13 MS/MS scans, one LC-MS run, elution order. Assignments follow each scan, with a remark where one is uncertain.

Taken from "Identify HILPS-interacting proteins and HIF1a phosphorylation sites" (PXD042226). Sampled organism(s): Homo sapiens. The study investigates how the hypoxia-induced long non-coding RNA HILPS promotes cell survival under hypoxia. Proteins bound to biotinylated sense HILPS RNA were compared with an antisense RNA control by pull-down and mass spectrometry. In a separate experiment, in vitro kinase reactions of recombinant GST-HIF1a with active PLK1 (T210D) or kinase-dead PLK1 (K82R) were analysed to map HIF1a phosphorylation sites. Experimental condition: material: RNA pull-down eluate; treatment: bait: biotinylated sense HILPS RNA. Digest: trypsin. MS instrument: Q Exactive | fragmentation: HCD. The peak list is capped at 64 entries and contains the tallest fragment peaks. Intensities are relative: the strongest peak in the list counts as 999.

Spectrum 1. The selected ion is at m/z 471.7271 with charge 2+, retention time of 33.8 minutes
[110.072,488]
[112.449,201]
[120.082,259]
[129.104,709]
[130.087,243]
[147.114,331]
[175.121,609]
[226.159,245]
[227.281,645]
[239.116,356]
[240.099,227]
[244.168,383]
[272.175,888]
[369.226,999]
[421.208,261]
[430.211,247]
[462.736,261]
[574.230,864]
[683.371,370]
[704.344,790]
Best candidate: THYD[Carbamidomethyl]PPR
Est. probability: 75%
Fragment annotation: immonium H 110.072; y1 175.121; b2 239.116; y2 272.175; y3 369.226; y6(2+) 421.208; b4 574.230; y5 704.344

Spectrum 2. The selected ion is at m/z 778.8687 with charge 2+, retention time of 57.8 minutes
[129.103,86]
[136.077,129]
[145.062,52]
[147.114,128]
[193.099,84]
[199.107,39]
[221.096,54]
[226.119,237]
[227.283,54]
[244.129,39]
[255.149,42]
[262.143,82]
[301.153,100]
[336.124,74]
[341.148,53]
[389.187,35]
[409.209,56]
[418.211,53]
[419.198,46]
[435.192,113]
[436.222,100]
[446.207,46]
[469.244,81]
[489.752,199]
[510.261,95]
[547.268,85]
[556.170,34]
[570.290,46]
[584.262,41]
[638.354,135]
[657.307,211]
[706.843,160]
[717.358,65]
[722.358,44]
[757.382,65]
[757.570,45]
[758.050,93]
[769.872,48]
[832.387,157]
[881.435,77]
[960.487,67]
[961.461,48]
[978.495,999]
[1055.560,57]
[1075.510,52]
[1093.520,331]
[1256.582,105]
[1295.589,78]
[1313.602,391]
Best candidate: GSVGYDPNEKTFDK
Est. probability: 99%
Modified residues: none; Theoretical neutral mass: 1555.7155 Da; Error: +4.7 ppm; Intensity explained: 80%; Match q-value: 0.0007
Fragment annotation: y1-H2O 129.103; immonium Y 136.077; b2 145.062; y1 147.114; b3-H2O 226.119; b3 244.129; y2 262.143; b4 301.153; int(PNE) 341.148; y3 409.209; int(VGYD) 435.192; b5-H2O 446.207; int(PNEK) 469.244; y8(2+) 489.752; y4 510.261; y9(2+) 547.268; int(PNEKT) 570.290; y5 638.354; y11(2+) 657.307; y12(2+) 706.843; int(PNEKTF) 717.358; prec-H2O(2+) 769.872; y7 881.435; y8-H2O 960.487; y8-NH3 961.461; y8 978.495; y9-H2O 1075.510; y9 1093.520; y10 1256.582; b12 1295.589; y11 1313.602

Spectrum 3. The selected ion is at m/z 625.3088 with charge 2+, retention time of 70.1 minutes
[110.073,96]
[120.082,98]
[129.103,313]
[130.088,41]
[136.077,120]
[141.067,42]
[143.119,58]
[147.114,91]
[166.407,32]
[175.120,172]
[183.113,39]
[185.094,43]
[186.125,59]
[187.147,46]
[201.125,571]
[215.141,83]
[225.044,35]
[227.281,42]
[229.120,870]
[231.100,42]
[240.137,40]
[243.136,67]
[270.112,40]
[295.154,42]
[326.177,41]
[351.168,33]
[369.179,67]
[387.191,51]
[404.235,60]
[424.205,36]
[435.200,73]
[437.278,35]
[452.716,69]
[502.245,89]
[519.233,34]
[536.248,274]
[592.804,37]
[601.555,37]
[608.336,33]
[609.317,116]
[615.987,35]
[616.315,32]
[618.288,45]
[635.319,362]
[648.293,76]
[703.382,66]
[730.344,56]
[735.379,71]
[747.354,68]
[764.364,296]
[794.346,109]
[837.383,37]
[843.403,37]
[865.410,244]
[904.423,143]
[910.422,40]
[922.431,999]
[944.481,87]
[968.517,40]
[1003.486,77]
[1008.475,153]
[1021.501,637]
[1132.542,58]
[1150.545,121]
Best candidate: VEVGTEVTD[Dehydrated]YR
Est. probability: 85%
Modified residues: dehydration on D9; Theoretical neutral mass: 1248.5986 Da; Error: +3.5 ppm; Intensity explained: 66%; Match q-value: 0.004
Fragment annotation: immonium Y 136.077; y1 175.120; a2 201.125; b2 229.120; int(TE) 231.100; int(EVGT) 387.191; y7-H2O(2+) 424.205; y3 435.200; y8-H2O(2+) 452.716; y9-H2O(2+) 502.245; y4 536.248; y5-NH3 618.288; y5 635.319; y6 764.364; y7 865.410; y8-H2O 904.423; y8 922.431; y9-H2O 1003.486; y9 1021.501; y10-H2O 1132.542; y10 1150.545

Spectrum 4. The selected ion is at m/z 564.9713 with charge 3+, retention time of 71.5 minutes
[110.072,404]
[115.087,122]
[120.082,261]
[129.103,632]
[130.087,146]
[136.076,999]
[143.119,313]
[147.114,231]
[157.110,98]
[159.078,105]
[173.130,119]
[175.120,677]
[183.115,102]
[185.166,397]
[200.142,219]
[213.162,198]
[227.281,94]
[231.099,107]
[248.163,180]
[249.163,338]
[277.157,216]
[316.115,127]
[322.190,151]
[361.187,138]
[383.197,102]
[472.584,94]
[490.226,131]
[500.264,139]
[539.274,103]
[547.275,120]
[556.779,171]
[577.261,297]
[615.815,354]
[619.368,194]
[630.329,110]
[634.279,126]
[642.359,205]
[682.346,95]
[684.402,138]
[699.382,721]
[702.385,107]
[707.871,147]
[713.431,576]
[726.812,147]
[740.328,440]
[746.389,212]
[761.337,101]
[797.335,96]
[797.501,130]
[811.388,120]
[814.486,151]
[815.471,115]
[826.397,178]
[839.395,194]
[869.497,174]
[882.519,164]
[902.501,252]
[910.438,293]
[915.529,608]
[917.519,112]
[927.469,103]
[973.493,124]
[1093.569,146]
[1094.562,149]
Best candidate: no peptide assigned

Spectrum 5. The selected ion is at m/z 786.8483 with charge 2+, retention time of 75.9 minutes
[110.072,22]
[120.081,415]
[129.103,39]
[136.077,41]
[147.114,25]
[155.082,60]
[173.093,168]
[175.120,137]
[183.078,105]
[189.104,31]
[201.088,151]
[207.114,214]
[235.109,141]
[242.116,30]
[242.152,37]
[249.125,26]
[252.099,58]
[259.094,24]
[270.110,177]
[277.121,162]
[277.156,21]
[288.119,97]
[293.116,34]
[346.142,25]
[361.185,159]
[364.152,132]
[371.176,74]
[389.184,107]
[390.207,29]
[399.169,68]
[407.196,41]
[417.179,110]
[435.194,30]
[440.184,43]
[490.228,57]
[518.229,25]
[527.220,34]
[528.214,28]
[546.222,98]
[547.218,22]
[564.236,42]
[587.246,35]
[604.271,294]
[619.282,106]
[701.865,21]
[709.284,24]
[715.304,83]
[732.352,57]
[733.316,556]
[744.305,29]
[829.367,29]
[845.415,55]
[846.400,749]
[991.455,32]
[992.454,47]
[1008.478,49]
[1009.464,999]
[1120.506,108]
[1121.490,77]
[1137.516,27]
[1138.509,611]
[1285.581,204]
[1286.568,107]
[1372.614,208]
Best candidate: EASFEYLQ[Deamidated]NEGER
Est. probability: 99%
Modified residues: deamidation on Q8; Theoretical neutral mass: 1571.6740 Da; Error: +5.1 ppm; Intensity explained: 85%; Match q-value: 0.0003
Fragment annotation: immonium F 120.081; immonium Y 136.077; a2 173.093; y1 175.120; b2-H2O 183.078; b2 201.088; int(SF-CO) 207.114; int(SF) 235.109; int(FE-CO) 249.125; b3-H2O 270.110; int(FE) 277.121; int(YL) 277.156; b3 288.119; int(EY) 293.116; int(SFE-H2O) 346.142; y3 361.185; int(SFE) 364.152; a4 407.196; b4-H2O 417.179; b4 435.194; int(FEY) 440.184; y4 490.228; int(SFEY) 527.220; b5-H2O 546.222; b5 564.236; y5-NH3 587.246; y5 604.271; b6-H2O 709.284; y6-H2O 715.304; y6 733.316; y7-NH3 829.367; y7 846.400; y8-H2O 991.455; y8 1009.464; y9-H2O 1120.506; y9-NH3 1121.490; y9 1138.509; y10 1285.581; y11 1372.614

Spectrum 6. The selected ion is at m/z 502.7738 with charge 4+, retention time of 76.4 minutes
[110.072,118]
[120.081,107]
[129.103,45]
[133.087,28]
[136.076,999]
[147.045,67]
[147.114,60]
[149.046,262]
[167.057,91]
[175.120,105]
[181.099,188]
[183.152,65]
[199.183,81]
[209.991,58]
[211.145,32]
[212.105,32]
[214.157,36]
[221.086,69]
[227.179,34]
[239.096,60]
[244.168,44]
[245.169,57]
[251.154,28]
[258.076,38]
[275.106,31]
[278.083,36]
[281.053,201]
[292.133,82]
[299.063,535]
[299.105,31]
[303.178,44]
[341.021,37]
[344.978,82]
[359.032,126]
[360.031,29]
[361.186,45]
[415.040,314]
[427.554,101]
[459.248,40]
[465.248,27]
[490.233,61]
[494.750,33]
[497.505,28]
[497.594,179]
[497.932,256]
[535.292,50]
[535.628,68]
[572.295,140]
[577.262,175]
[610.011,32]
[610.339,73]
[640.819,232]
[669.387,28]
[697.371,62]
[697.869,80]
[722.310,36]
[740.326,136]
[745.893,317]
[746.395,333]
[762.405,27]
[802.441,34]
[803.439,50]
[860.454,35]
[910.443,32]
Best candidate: YQILPLHSQ[Deamidated]IPREEQR
Est. probability: 75%
Other contenders: YQILPLHSQIPREEQ[Deamidated]R 15%
The doubt is over which residue is modified.
Fragment annotation under the best match: immonium H 110.072; immonium Y 136.076; y1 175.120; b2-NH3 275.106; b2 292.133; y2 303.178; y10(3+) 427.554; y11(3+) 465.248; y12(3+) 497.594; y12(3+) isotope 497.932; y13(3+) 535.292; y13(3+) isotope 535.628; y9(2+) 572.295; y10(2+) 640.819; y11(2+) 697.371; y11(2+) isotope 697.869; y12(2+) 745.893; y12(2+) isotope 746.395; y13(2+) 802.441

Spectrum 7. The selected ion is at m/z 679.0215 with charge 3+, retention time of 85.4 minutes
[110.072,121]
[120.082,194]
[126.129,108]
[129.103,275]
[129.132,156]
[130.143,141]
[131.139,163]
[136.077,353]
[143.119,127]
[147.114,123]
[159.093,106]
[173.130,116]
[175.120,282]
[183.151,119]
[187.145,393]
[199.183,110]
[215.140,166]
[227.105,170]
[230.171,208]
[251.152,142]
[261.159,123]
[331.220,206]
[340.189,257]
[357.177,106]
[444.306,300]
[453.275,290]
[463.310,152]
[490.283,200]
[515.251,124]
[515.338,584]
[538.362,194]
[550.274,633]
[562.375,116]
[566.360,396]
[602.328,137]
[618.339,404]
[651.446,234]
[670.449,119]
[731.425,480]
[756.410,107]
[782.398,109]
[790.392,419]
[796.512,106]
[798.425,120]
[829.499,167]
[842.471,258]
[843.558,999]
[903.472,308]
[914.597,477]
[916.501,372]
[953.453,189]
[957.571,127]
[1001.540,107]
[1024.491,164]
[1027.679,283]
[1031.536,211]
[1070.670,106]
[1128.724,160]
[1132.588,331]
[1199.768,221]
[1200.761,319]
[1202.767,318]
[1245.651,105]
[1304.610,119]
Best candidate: IHNANPE[Methyl]LTDGQIQAMLR
Est. probability: 90%
Modified residues: methylation on E7; Theoretical neutral mass: 2034.0317 Da; Error: +5.4 ppm; Intensity explained: 30%; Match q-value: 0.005
Fragment annotation: immonium H 110.072; y1 175.120; b2 251.152; y4 490.283; b5 550.274; y5 618.339; y6 731.425; b7 790.392; y7-NH3 842.471; b8 903.472; y8 916.501; y9 1031.536; y10 1132.588; y11 1245.651; b12 1304.610

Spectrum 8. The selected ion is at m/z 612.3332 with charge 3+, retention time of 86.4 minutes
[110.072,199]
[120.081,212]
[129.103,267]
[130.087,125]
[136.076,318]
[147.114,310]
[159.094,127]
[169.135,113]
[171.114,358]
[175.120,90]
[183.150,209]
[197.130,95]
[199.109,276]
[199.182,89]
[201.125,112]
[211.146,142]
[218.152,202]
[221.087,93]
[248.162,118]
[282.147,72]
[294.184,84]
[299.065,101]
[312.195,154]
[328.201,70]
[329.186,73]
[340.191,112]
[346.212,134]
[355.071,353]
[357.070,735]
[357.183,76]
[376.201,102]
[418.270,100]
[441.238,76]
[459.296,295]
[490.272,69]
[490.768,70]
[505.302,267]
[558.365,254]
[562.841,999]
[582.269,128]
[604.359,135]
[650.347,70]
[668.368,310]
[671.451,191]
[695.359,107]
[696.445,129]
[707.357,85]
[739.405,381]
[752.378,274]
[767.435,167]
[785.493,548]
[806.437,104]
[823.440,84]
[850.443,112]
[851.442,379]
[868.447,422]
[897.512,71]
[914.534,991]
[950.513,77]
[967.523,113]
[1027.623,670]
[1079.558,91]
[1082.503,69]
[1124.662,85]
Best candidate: QLYH[Carbamidomethyl]LGVVEAYSGLTK
Est. probability: 30%
Fragment annotation: immonium H 110.072; y1-H2O 129.103; y1-NH3 130.087; immonium Y 136.076; y1 147.114; y4-NH3(2+) 201.125; y2 248.162; b6-H2O(2+) 376.201; y4 418.270; y5 505.302; b4-NH3 582.269; y6 668.368; b5-NH3 695.359; y7 739.405; b6-NH3 752.378; y8-H2O 850.443; b7-NH3 851.442; y8 868.447; b8-NH3 950.513; y9 967.523; b9-NH3 1079.558

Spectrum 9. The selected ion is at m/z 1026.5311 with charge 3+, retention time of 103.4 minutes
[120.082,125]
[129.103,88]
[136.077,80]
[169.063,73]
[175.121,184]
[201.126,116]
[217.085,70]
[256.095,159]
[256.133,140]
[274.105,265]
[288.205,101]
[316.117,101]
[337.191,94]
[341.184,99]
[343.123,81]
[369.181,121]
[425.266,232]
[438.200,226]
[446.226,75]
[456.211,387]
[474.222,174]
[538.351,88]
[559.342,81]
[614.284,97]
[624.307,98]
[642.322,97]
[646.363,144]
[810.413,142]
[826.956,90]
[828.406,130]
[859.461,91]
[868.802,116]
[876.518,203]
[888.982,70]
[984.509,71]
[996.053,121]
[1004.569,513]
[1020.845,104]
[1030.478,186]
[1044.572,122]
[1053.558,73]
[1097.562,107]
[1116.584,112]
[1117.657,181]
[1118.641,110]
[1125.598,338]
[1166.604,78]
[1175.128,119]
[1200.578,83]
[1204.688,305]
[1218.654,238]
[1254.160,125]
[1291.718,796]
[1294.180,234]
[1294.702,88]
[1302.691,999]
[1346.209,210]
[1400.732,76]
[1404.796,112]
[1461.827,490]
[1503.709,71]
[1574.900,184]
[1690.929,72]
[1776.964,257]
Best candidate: EGSLSPASVGSDTLSDLGISSLQD[Dehydrated]GLALHIR
Est. probability: 85%
Modified residues: dehydration on D24; Theoretical neutral mass: 3076.5677 Da; Error: +1.2 ppm; Intensity explained: 80%; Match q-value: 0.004
Fragment annotation: b2-H2O 169.063; y1 175.121; int(SL) 201.126; int(DT) 217.085; b3-H2O 256.095; int(SPA) 256.133; b3 274.105; y2 288.205; b4-H2O 369.181; y3 425.266; a5 446.226; b5-H2O 456.211; b5 474.222; y4 538.351; b7-H2O 624.307; b7 642.322; y12(2+) 646.363; b9-H2O 810.413; b9 828.406; y8 876.518; y17(2+) 888.982; y19(2+) 996.053; y9 1004.569; prec-NH3(3+) 1020.845; y20-H2O(2+) 1044.572; y20(2+) 1053.558; y22-H2O(2+) 1116.584; y10 1117.657; y22(2+) 1125.598; y23-NH3(2+) 1166.604; y23(2+) 1175.128; y11 1204.688; y24(2+) 1218.654; y25(2+) 1254.160; y12 1291.718; y26-NH3(2+) 1294.180; y26(2+) 1302.691; y27(2+) 1346.209; y13 1404.796; y14 1461.827; b16 1503.709; y15 1574.900; y17 1776.964

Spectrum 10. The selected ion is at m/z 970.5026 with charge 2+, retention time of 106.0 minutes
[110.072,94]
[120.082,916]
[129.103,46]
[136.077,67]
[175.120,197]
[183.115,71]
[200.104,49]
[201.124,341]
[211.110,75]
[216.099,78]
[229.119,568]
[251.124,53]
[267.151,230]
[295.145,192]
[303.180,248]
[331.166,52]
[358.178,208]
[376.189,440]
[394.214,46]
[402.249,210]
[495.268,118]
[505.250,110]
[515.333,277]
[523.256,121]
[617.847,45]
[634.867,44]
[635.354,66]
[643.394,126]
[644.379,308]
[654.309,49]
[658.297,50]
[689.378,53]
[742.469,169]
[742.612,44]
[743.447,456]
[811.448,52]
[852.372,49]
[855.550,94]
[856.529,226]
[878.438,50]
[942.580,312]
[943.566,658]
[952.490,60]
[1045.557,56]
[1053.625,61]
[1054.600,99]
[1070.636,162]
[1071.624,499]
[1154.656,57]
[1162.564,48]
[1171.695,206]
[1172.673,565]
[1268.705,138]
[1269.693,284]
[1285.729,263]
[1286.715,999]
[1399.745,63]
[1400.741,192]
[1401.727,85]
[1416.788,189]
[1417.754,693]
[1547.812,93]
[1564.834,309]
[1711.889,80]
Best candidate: EVFFMNTQSIVQ[Deamidated]LVQR
Est. probability: 95%
Modified residues: deamidation on Q12; Theoretical neutral mass: 1938.9873 Da; Error: +1.7 ppm; Intensity explained: 78%; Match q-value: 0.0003
Fragment annotation: immonium F 120.082; y1 175.120; a2 201.124; b2-H2O 211.110; int(NT) 216.099; b2 229.119; int(FF-CO) 267.151; int(FF) 295.145; y2 303.180; b3-H2O 358.178; b3 376.189; int(VFF) 394.214; y3 402.249; b4-H2O 505.250; y4 515.333; b4 523.256; y11-NH3(2+) 635.354; y5 644.379; y6 743.447; b7-NH3 852.372; y7 856.529; y8 943.566; y9-NH3 1054.600; y9 1071.624; y10-H2O 1154.656; y10 1172.673; y11-H2O 1268.705; y11-NH3 1269.693; y11 1286.715; y12-H2O 1399.745; y12-NH3 1400.741; y12 1417.754; y13-NH3 1547.812; y13 1564.834; y14 1711.889

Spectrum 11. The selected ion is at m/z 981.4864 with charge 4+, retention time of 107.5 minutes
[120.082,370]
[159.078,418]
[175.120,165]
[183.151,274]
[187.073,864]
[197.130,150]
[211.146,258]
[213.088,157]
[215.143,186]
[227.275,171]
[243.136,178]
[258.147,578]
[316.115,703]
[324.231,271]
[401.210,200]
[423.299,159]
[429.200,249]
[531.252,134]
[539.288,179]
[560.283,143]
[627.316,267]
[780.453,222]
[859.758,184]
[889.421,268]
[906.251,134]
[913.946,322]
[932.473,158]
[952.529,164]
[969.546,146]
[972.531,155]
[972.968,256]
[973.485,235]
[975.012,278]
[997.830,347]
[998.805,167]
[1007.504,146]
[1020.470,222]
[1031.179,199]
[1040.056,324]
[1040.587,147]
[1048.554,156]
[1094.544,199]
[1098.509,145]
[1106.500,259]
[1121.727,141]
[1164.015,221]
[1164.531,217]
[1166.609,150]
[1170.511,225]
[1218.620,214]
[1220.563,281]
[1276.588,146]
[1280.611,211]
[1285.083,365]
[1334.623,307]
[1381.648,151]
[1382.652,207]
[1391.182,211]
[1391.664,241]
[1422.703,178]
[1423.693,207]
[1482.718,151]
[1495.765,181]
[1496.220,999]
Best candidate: GEELFTGVVPILVELDGDVN[Deamidated]GHKFSVSGEGEGDATYGK
Est. probability: 70%
Fragment annotation: immonium F 120.082; a2 159.078; int(PI-CO) 183.151; b2 187.073; int(VP) 197.130; int(PI) 211.146; int(EL-CO) 215.143; int(EL) 243.136; int(TGV) 258.147; b3 316.115; int(PIL) 324.231; int(VPIL) 423.299; b4 429.200; y5 539.288; b9 932.473; y29(3+) 997.830; y20(2+) 1020.470; y22(2+) 1106.500; y23(2+) 1164.015; y12 1170.511; y24(2+) 1220.563; y25-NH3(2+) 1276.588; y25(2+) 1285.083; y26(2+) 1334.623; y27-NH3(2+) 1382.652; y27(2+) 1391.182; y29(2+) 1496.220

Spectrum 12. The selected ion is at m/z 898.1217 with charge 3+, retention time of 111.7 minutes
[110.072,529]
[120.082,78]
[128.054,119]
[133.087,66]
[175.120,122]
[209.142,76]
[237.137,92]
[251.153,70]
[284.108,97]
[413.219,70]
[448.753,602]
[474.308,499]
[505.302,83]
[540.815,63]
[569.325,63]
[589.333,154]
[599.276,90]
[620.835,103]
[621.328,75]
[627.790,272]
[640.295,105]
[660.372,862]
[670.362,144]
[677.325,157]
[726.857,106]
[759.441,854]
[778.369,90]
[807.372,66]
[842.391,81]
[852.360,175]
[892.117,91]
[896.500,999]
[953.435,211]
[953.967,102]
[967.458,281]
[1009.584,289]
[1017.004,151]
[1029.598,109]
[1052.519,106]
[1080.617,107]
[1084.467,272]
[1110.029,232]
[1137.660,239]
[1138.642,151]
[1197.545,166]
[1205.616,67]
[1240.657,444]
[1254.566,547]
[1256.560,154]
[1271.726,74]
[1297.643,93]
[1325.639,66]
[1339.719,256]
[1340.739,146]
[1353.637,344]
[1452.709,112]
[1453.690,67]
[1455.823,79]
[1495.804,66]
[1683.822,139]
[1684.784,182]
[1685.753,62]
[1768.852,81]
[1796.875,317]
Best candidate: VQ[Ammonia-loss]AERPDTM[Oxidation]LGVVC[Carbamidomethyl]GALHVADVSLR
Est. probability: 35%
Fragment annotation: immonium H 110.072; y1 175.120; int(HV-CO) 209.142; int(HV) 237.137; int(LH) 251.153; y8(2+) 448.753; y4 474.308; y9(2+) 505.302; y10(2+) 540.815; y11(2+) 569.325; y5 589.333; b11(2+) 599.276; b12-NH3(2+) 640.295; y6 660.372; y7 759.441; b14(2+) 778.369; b16(2+) 842.391; prec-H2O(3+) 892.117; y8 896.500; b18(2+) 967.458; y9 1009.584; b19(2+) 1017.004; b20(2+) 1052.519; y10 1080.617; b21(2+) 1110.029; y11 1137.660; b11 1197.545; y14 1495.804; b17 1796.875

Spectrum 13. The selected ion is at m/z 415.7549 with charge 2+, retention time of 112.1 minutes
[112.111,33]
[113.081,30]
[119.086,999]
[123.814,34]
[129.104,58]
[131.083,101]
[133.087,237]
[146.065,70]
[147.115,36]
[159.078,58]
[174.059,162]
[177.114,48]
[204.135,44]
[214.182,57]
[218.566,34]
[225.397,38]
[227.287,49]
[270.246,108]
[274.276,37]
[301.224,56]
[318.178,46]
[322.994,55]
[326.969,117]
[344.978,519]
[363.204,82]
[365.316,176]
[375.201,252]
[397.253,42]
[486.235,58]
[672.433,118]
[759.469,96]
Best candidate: KRGLGGGGK selected as M+1
Est. probability: 80%
Fragment annotation: y1-H2O 129.104; y1 147.115; y2 204.135; y4 318.178; y5 375.201